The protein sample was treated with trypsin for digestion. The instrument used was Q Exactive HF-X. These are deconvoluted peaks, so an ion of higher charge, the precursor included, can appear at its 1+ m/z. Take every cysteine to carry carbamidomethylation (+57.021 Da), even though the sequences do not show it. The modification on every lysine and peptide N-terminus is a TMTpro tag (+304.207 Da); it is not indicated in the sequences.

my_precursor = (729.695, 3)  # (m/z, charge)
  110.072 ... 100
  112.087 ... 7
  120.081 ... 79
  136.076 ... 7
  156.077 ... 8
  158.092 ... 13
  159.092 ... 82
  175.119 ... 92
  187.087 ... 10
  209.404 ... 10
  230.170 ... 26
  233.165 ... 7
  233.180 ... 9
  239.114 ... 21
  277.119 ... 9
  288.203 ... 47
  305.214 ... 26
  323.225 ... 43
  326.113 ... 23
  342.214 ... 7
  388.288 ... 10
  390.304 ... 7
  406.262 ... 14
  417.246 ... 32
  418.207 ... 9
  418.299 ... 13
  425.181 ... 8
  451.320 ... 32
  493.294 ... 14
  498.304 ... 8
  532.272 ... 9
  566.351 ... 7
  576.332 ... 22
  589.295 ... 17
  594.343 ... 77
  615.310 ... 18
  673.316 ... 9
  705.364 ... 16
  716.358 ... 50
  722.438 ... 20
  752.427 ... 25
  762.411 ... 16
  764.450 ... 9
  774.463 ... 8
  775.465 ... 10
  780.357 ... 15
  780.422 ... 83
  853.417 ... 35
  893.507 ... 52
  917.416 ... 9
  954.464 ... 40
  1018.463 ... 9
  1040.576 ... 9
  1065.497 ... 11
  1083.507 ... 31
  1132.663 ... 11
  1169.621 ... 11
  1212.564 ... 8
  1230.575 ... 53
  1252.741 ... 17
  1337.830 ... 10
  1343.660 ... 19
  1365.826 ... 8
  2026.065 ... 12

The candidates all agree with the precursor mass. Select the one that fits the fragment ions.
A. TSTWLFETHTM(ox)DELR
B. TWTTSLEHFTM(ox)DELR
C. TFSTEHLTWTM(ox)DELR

Answer: A, TSTWLFETHTM(ox)DELR.

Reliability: very strong
Peak identities: 110.072 [imm. H], 112.087 [imm. R-NH3], 120.081 [imm. F], 158.092 [y1-NH3], 159.092 [imm. W], 175.119 [y1], 239.114 [internal TH], 277.119 [internal FE], 288.203 [y2], 305.214 [intact tag], 406.262 [b1], 417.246 [y3], 493.294 [b2], 532.272 [y4], 566.351 [a3], 576.332 [b3-H2O], 594.343 [b3], 615.310 [y5-CH4SO], 716.358 [y6-CH4SO], 752.427 [a4], 762.411 [b4-H2O], 780.357 [y6], 780.422 [b4], 853.417 [y7-CH4SO], 893.507 [b5], 917.416 [y7], 954.464 [y8-CH4SO], 1018.463 [y8], 1040.576 [b6], 1083.507 [y9-CH4SO], 1169.621 [b7], 1230.575 [y10-CH4SO], 1343.660 [y11-CH4SO]